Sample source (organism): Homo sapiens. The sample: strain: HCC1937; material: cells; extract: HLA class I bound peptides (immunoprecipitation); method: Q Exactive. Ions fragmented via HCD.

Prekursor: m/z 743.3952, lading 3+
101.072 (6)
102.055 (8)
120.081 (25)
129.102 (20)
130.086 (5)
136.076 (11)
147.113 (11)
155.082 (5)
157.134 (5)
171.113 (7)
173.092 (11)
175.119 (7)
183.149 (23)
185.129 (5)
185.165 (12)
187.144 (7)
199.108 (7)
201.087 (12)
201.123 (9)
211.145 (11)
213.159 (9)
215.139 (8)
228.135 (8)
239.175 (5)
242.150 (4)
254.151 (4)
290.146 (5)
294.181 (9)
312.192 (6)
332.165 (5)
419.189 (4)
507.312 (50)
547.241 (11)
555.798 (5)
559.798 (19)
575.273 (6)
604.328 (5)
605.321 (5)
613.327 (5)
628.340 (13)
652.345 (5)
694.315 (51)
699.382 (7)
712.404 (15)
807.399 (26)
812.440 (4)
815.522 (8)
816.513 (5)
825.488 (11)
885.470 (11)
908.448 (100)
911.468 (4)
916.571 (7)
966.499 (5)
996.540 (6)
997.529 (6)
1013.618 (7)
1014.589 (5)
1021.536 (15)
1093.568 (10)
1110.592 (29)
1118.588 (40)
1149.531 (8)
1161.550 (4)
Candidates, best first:
1. AENGKLVINGNPITIFQERD: confident
Molecular formula: C97H158N28O32; Theoretical neutral mass: 2227.1597 Da; Precursor error: +1.8 ppm; Matched intensity: 66%; Protein: Glyceraldehyde-3-phosphate dehydrogenase (GAPDH, P04406); Residues: 62-81; Taxon: Homo sapiens; Precursor neutral mass: 2227.164 Da; Stretches of unproven order: A1-E2, N3-L6, N9-G10, R19-D20
Fragment matches: 101.072 Q immonium | 102.055 E immonium | 120.081 F immonium | 173.092 a2 | 183.149 int. PI-CO | 185.165 int. LV-CO | 187.144 int. IT-CO | 201.087 b2 | 211.145 int. PI | 213.159 int. LV | 215.139 int. IT | 228.135 int. IN | 290.146 y2 | 294.181 int. PIT-H2O | 312.192 int. PIT | 419.189 y3 | 547.241 y4 | 555.798 b11²⁺ | 559.798 y9²⁺ | 604.328 b12²⁺ | 613.327 b6 | 652.345 b13-NH3²⁺ | 694.315 y5 | 712.404 b7 | 807.399 y6 | 825.488 b8 | 908.448 y7 | 996.540 b10 | 1021.536 y8 | 1093.568 b11-NH3 | 1110.592 b11 | 1118.588 y9